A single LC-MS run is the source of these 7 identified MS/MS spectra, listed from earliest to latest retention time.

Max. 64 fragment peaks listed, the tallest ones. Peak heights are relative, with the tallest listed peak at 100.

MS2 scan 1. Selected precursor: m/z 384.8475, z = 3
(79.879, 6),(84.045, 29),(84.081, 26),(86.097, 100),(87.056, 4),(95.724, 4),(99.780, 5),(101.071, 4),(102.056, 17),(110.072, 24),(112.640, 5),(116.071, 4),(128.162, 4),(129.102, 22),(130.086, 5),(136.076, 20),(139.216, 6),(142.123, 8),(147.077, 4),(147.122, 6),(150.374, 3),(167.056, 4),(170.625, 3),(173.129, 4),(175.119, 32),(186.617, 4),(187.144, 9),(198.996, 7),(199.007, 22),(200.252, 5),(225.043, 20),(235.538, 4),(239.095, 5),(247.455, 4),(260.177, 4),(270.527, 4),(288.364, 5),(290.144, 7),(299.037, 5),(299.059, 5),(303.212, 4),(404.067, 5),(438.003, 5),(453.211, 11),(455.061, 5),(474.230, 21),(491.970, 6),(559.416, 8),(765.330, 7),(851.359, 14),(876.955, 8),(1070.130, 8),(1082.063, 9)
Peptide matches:
1) LTSSSSHYDR | probable, 90%
Elemental formula: C47H73N15O19 | Theoretical neutral mass: 1151.5207 Da | Protein: RRM domain-containing protein (A0A5K4F3L3) | Residues: 969-978 | Observed mass: 1151.521 Da | Stretches of unproven order: L1-S3, S4-H7
What each peak is: 86.097 is imm. L/I, 110.072 is imm. H, 136.076 is imm. Y, 175.119 is y1, 187.144 is a2, 290.144 is y2, 453.211 is y3, 851.359 is y7

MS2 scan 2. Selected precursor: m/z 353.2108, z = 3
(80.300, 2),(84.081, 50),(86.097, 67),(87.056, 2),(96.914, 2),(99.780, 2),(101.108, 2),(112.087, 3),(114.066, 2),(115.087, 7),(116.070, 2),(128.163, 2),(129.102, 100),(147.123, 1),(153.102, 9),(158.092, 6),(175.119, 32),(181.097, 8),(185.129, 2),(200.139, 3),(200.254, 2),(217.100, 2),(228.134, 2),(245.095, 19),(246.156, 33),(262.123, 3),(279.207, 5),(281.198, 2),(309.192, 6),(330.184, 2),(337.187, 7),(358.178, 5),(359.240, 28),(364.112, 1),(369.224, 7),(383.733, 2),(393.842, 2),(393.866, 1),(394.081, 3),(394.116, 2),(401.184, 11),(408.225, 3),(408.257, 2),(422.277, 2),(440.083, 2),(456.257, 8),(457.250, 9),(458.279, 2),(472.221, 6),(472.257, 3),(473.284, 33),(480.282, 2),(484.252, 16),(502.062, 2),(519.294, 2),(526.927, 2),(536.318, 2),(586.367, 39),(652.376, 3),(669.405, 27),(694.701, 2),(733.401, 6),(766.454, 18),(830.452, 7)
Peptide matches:
1) VKPM(ox)LNIAR | confident, 99%
Elemental formula: C46H84N14O12S | Theoretical neutral mass: 1056.6114 Da | Observed mass: 1056.611 Da | Stretches of unproven order: V1-K2
What each peak is: 84.081 is imm. K-NH3, 86.097 is imm. L/I, 87.056 is imm. N, 101.108 is imm. K, 112.087 is imm. R-NH3, 158.092 is y1-NH3, 175.119 is y1, 185.129 is IA internal, 200.139 is LN-CO internal, 217.100 is PM(ox)-CO internal, 228.134 is LN internal, 245.095 is PM(ox) internal, 246.156 is y2, 358.178 is PM(ox)L internal, 359.240 is y3, 456.257 is y4-NH3, 472.221 is PM(ox)LN internal, 472.257 is b4, 473.284 is y4, 586.367 is y5, 669.405 is y6-CH4SO, 733.401 is y6, 766.454 is y7-CH4SO, 830.452 is y7

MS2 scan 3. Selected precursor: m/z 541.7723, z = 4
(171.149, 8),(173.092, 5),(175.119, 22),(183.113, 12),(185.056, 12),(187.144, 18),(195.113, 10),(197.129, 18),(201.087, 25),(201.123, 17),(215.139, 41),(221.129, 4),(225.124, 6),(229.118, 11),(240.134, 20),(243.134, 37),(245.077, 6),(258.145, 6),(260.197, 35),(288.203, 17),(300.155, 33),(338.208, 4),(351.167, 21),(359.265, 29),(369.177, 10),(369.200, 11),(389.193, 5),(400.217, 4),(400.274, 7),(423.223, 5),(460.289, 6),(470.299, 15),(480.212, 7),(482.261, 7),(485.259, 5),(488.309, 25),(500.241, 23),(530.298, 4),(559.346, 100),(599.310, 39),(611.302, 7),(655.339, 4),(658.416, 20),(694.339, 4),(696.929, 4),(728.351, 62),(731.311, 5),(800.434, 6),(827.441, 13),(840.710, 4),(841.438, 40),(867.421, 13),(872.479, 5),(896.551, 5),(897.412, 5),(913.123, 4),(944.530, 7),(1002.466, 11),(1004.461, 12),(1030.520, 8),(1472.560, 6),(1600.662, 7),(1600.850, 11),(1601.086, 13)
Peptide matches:
1) EKELEM(ox)QTKDEEVAEVLK | probable, 90%
Elemental formula: C91H154N22O36S | Theoretical neutral mass: 2163.0617 Da | Observed mass: 2163.060 Da | Stretches of unproven order: E1-K2, E3-E12, L17-K18
What each peak is: 240.134 is b2-H2O, 258.145 is b2, 260.197 is y2, 300.155 is EVA internal, 359.265 is y3, 369.177 is b3-H2O, 470.299 is y4-H2O, 482.261 is b4-H2O, 488.309 is y4, 559.346 is y5, 611.302 is b5-H2O, 658.416 is y6

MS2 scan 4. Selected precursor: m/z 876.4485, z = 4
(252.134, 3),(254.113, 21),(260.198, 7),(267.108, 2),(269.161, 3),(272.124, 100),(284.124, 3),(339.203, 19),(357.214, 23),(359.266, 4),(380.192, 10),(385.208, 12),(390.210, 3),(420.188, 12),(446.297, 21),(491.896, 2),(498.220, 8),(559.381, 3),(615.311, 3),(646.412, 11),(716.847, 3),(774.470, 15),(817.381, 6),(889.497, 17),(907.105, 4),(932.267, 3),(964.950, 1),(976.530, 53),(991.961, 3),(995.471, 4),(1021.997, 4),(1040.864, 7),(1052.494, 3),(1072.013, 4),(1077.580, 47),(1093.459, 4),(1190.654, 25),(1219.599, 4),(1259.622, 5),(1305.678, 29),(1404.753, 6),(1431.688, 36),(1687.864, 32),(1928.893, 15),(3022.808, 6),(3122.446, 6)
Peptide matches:
1) EAAIPGPQGPPGEKGEKGDPGEVDLTSDQSISVIK | probable, 90%
Elemental formula: C150H244N40O56 | Theoretical neutral mass: 3501.7475 Da | Observed mass: 3501.765 Da | Stretches of unproven order: E1-A3, P5-D19, P20-E22, I34-K35
What each peak is: 252.134 is PGP internal, 254.113 is b3-H2O, 260.198 is y2, 272.124 is b3, 284.124 is PGE internal, 339.203 is AIPG internal, 357.214 is a4, 359.266 is y3, 380.192 is PGPQ internal, 385.208 is b4, 446.297 is y4, 498.220 is PGEVD internal, 559.381 is y5, 646.412 is y6, 774.470 is y7, 889.497 is y8, 976.530 is y9, 1077.580 is y10, 1190.654 is y11, 1305.678 is y12, 1404.753 is y13, 1687.864 is y16

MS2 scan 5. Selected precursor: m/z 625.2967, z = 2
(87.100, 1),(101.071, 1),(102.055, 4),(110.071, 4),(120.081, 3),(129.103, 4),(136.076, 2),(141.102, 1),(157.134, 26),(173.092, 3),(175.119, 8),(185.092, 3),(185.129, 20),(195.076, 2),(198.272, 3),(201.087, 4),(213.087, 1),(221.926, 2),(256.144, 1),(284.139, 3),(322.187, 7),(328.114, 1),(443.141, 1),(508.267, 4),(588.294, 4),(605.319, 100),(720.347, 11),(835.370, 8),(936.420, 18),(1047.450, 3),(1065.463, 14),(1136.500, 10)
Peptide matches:
1) LAETDDPWFR | confident, 99%
Elemental formula: C57H80N14O18 | Theoretical neutral mass: 1248.5775 Da | Protein: NADH dehydrogenase [ubiquinone] iron-sulfur protein 4, mitochondrial (A0A3Q0KCV2) | Residues: 9-18 | Observed mass: 1248.579 Da | Stretches of unproven order: none
What each peak is: 102.055 is imm. E, 120.081 is imm. F, 157.134 is a2, 173.092 is AE-CO internal, 175.119 is y1, 185.092 is DP-CO internal, 185.129 is b2, 201.087 is AE internal, 213.087 is DP internal, 256.144 is PW-CO internal, 284.139 is PW internal, 322.187 is y2, 328.114 is DDP internal, 508.267 is y3, 588.294 is y4-NH3, 605.319 is y4, 720.347 is y5, 835.370 is y6, 936.420 is y7, 1047.450 is y8-H2O, 1065.463 is y8, 1136.500 is y9

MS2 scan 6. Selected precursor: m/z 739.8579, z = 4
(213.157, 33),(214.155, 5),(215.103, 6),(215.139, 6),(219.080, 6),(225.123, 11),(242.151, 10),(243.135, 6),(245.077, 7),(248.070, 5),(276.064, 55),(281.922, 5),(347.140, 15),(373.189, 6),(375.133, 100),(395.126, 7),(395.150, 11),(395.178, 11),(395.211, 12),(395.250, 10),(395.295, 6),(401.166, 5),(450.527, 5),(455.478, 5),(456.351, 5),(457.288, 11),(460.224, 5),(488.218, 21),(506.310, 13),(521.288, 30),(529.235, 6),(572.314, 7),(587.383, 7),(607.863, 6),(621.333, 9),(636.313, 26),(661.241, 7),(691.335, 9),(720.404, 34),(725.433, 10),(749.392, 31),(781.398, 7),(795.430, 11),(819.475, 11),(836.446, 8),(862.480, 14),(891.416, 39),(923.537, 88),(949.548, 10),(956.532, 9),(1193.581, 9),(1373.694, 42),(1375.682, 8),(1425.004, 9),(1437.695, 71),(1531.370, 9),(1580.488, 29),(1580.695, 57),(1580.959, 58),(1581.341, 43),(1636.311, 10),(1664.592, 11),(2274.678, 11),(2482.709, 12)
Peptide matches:
1) IVC(cam)DVIQAM(ox)EDTKPFSEDLLDAM(ox)KR | probable, 90%
Elemental formula: C125H206N32O44S3 | Theoretical neutral mass: 2955.4028 Da | Observed mass: 2955.402 Da | Stretches of unproven order: I1-V2, V5-K13, P14-F15, S16-D18, A22-R25
What each peak is: 213.157 is b2, 347.140 is QAM(ox) internal, 373.189 is b3, 375.133 is VC(cam)D internal, 457.288 is y4-CH4SO, 460.224 is a4, 488.218 is b4, 521.288 is y4, 572.314 is y5-CH4SO, 636.313 is y5, 749.392 is y6, 862.480 is y7, 1193.581 is y10, 1373.694 is y12-CH4SO, 1437.695 is y12

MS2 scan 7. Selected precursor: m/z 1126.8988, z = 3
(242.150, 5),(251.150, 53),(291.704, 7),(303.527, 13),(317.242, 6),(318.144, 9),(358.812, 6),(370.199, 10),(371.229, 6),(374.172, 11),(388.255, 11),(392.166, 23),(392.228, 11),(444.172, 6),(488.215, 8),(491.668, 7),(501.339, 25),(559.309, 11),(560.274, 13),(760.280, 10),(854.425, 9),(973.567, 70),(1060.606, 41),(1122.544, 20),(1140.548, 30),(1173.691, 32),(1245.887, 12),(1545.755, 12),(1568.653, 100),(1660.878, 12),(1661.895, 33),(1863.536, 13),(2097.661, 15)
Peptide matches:
1) HLHITDHQGTPYGSSSPDFQLSPEFVLQLK | probable, 90%
Elemental formula: C153H228N40O47 | Theoretical neutral mass: 3377.6681 Da | Protein: Putative profilin splice variant 4 (PFN1, G4VTE3) | Residues: 21-50 | Observed mass: 3377.675 Da | Stretches of unproven order: H1-L2, H3-H7, Q8-T10, P11-S16, P17-Q20, P23-V26, Q28-K30
What each peak is: 242.150 is QL internal, 251.150 is b2, 318.144 is PYG internal, 370.199 is b3-H2O, 371.229 is y3-NH3, 374.172 is PEF internal, 388.255 is y3, 488.215 is PDFQ internal, 501.339 is y4, 854.425 is b7, 973.567 is y8, 1060.606 is y9, 1122.544 is b10-H2O, 1140.548 is b10, 1173.691 is y10, 1660.878 is y14

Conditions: Source organism: Schistosoma mansoni. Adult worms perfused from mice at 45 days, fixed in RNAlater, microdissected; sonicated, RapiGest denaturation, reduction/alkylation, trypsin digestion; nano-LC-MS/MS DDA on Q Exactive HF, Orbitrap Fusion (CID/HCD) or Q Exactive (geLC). Recorded for this sample: material: esophageal fragment; time: adult, 45 days after mouse infection. Digestion protease: trypsin.